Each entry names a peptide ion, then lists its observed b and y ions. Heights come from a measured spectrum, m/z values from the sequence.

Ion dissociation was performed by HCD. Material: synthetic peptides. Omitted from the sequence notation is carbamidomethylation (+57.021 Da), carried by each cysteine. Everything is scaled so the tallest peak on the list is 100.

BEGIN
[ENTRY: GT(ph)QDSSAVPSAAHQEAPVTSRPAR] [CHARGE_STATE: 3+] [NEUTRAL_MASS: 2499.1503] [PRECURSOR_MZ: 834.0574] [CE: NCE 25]
Ion m/z  Rel. Int.  assignment
175.119  1  y1
442.259  2  y8++
477.778  2  y9++
482.128  1  b4
606.328  2  y11++
674.858  3  y12++
745.895  1  y14++
789.411  5  y15++
826.298  1  b8
837.937  100  y16++
887.471  14  y17++
922.990  15  y18++
966.506  15  y19++
1010.022  18  y20++
1067.535  17  y21++
1131.565  1  y22++
END

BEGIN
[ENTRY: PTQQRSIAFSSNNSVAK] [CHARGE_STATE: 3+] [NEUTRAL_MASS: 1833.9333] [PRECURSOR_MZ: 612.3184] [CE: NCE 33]
Ion m/z  Rel. Int.  assignment
147.113  46  y1
199.108  24  b2
218.150  49  y2
306.167  3  b5++
317.218  8  y3
327.166  6  b3
349.683  36  b6++
404.250  12  y4
406.225  19  b7++
441.743  31  b8++
515.277  6  b9++
518.293  7  y5
558.793  5  b10++
612.815  23  y12++
632.336  22  y6
659.331  12  b12++
698.358  6  b6
716.352  16  b13++
719.368  44  y7
754.894  9  y14++
759.868  13  b14++
806.400  66  y8
811.442  25  b7
818.924  45  y15++
869.448  100  y16++
882.479  51  b8
953.469  30  y9
1024.506  35  y10
1029.548  6  b9
END

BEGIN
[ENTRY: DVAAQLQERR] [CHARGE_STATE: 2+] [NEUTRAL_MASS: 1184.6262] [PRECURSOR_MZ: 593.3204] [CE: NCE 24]
Ion m/z  Rel. Int.  assignment
175.119  10  y1
215.103  10  b2
286.140  11  b3
331.220  32  y2
357.177  6  b4
415.236  2  y6++
485.235  4  b5
486.273  5  y8++
535.807  100  y9++
588.321  3  y4
598.320  5  b6
726.378  2  b7
855.421  12  b8
1011.522  8  b9
END

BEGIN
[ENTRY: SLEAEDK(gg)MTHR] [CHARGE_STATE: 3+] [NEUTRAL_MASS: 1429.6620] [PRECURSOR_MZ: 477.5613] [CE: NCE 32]
Ion m/z  Rel. Int.  assignment
175.119  58  y1
201.123  68  b2
207.116  2  y3++
312.178  51  y2
330.166  9  b3
393.706  31  y5++
401.203  2  b4
413.226  87  y3
451.219  41  y6++
515.740  38  y7++
544.266  87  y4
551.259  100  y8++
615.780  90  y9++
672.322  8  y10++
786.404  36  y5
901.431  52  y6
1030.474  28  y7
1101.511  5  y8
END

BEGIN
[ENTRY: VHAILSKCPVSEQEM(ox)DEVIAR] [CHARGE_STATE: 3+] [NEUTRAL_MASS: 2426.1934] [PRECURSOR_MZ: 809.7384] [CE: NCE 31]
Ion m/z  Rel. Int.  assignment
175.119  11  y1
237.135  100  b2
246.156  13  y2
308.172  58  b3
359.240  9  y3
421.256  17  b4
455.252  2  b8++
458.309  8  y4
503.779  6  b9++
534.340  13  b5
553.313  5  b10++
587.351  13  y5
621.372  6  b6
702.378  11  y6
749.467  2  b7
759.859  8  y13++
839.874  5  y14++
849.413  9  y7
903.922  7  y15++
909.497  6  b8
947.438  14  y16++
978.456  12  y8
1003.980  12  y17++
1060.522  11  y18++
1096.040  28  y19++
1105.619  6  b10
1106.515  9  y9
1235.557  6  y10
1322.589  17  y11
1518.710  12  y13
END

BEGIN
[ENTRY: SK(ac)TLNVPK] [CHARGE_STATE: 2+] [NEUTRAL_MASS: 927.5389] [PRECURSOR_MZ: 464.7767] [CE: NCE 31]
Ion m/z  Rel. Int.  assignment
147.113  10  y1
244.166  100  y2
258.145  38  b2
343.234  9  y3
359.193  15  b3
421.261  7  y7++
457.277  9  y4
472.277  2  b4
570.361  16  y5
586.320  3  b5
671.409  79  y6
685.388  5  b6
841.514  1  y7
END

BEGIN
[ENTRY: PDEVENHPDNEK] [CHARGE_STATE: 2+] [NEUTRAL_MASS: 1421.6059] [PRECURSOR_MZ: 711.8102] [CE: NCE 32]
Ion m/z  Rel. Int.  assignment
147.113  9  y1
213.087  39  b2
342.130  56  b3
390.198  11  y3
441.198  30  b4
570.241  9  b5
602.278  100  y5
605.770  11  y10++
663.284  12  y11++
684.284  13  b6
821.342  49  b7
853.380  16  y7
982.422  36  y8
1081.491  11  y9
1325.560  15  y11
END

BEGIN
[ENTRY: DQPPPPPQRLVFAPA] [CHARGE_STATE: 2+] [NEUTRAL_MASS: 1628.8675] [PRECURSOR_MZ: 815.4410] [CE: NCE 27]
Ion m/z  Rel. Int.  assignment
187.108  18  y2
244.093  14  b2
258.145  3  y3
341.146  3  b3
438.198  3  b4
548.319  3  y10++
596.846  23  y11++
645.372  15  y12++
693.898  100  y13++
722.391  3  b13++
1095.631  3  y10
1192.684  7  y11
1225.669  2  b11
1289.736  7  y12
1386.789  2  y13
1443.774  3  b13
END

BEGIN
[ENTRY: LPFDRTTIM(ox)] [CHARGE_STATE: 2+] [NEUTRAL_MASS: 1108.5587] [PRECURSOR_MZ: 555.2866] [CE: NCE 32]
Ion m/z  Rel. Int.  assignment
166.053  67  y1
211.144  11  b2
279.137  10  y2
416.222  9  b7++
481.233  1  y4
498.745  100  y8++
629.341  1  b5
637.334  8  y5
730.388  1  b6
752.361  34  y6
831.436  39  b7
899.429  72  y7
944.520  9  b8
996.482  31  y8
END

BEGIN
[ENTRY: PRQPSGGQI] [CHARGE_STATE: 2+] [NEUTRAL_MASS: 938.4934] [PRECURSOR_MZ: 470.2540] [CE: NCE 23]
Ion m/z  Rel. Int.  assignment
132.102  20  y1
254.161  13  b2
260.160  6  y2
317.182  3  y3
340.677  7  b7++
382.220  20  b3
404.707  100  b8++
558.288  14  y6
566.305  12  b5
623.326  13  b6
680.347  29  b7
686.347  4  y7
808.406  53  b8
842.448  4  y8
END

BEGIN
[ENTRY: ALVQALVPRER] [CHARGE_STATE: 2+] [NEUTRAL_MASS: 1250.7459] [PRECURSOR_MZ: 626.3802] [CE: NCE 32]
Ion m/z  Rel. Int.  assignment
175.119  57  y1
185.128  71  b2
284.197  27  b3
304.162  7  y2
328.696  4  y5++
385.238  6  y6++
412.255  19  b4
420.756  10  y7++
483.293  31  b5
484.785  53  y8++
534.320  100  y9++
557.315  63  y4
590.862  22  y10++
596.377  23  b6
656.384  31  y5
695.445  5  b7
769.468  34  y6
840.505  46  y7
948.599  4  b9
968.564  35  y8
1067.632  11  y9
1077.641  30  b10
END

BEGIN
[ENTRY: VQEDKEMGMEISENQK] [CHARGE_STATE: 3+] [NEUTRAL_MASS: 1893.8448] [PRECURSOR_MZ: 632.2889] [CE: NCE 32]
Ion m/z  Rel. Int.  assignment
147.113  22  y1
228.134  36  b2
275.171  6  y2
357.177  8  b3
389.214  20  y3
518.257  20  y4
600.299  9  b5
605.289  100  y5
712.331  9  y12++
718.373  49  y6
729.341  6  b6
769.845  10  y13++
834.366  20  y14++
847.416  31  y7
898.396  7  y15++
917.403  13  b8
978.456  8  y8
1035.478  21  y9
1048.444  10  b9
1166.518  11  y10
1177.486  9  b10
1295.561  6  y11
END